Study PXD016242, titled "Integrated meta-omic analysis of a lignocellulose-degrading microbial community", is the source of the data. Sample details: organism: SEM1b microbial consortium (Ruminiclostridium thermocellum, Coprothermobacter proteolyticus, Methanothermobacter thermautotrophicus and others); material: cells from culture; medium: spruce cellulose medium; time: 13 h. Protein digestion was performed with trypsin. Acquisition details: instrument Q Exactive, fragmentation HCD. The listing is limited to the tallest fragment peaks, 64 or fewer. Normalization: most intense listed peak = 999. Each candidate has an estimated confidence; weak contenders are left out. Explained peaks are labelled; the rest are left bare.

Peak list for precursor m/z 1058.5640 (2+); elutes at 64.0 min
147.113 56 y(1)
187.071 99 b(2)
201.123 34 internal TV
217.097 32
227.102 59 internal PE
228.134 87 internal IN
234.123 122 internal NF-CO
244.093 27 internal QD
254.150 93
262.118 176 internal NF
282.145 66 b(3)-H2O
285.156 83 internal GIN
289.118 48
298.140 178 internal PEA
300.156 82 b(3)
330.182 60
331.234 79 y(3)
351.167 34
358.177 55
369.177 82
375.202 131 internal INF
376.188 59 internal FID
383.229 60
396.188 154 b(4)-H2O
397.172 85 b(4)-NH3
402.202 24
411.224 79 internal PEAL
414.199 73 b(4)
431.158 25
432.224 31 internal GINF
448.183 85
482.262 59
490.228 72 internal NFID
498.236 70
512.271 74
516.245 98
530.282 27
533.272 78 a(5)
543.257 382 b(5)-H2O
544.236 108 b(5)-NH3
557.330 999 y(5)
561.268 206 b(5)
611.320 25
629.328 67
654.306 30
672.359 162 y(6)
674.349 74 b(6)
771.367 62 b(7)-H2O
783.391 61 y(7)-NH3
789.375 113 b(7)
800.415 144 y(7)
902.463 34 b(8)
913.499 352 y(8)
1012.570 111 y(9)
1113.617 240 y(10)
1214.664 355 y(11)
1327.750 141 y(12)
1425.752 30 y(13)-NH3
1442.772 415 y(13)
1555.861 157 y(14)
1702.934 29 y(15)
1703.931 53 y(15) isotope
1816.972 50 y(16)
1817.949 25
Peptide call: EGINFIDITTVLQDPEALK, secure
Mass error: +1.7 ppm | Cleavages seen: 15 of 18 | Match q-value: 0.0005 | From protein: Adenine phosphoribosyltransferase (apt, A3DF48) | Taxon: Acetivibrio thermocellus